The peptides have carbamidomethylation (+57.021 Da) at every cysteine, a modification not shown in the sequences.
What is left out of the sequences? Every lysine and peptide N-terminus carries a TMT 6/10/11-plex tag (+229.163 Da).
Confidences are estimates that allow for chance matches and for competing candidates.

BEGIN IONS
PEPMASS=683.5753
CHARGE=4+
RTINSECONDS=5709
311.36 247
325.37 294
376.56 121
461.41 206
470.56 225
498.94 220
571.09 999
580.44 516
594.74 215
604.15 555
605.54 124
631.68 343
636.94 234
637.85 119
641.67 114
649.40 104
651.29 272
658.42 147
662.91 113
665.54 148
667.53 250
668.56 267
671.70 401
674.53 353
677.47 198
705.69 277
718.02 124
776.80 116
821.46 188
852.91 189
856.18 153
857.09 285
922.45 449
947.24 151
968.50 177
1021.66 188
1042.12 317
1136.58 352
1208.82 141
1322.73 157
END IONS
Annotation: y6 at 821.46, y7 +T at 922.45, y8 +V at 1021.66, y9 +D at 1136.58, y10 +W at 1322.73, y16²⁺ at 1042.12, b4 at 649.40, b4²⁺ at 325.37, b7²⁺ +FAE at 498.94, b8²⁺ +Y at 580.44, b9²⁺ +L at 636.94, b10²⁺ +H at 705.69, b12²⁺ +WD at 856.18, b12³⁺ at 571.09, b13³⁺ +V at 604.15, b14-H2O²⁺ at 947.24, y15²⁺ or a7 at 968.50
Candidates:
1. QGPHFAEYLHWDVTEECEVR, 99%
PTMs: only the fixed ones | Elemental formula: C119[13C]4H176N31[15N]O37S | Monoisotopic mass: 2730.2699 Da | Mass error: +0.8 ppm | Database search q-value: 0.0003 | Order not shown by the fragments: Q1-H4, F5-E7, E15-R20

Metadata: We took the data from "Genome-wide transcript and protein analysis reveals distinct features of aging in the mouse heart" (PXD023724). Taxon: Mus musculus. Digestion was done with trypsin. Fragmentation: CID; instrument: Orbitrap Fusion. Fragment masses are of low resolution, good to about 0.5 m/z.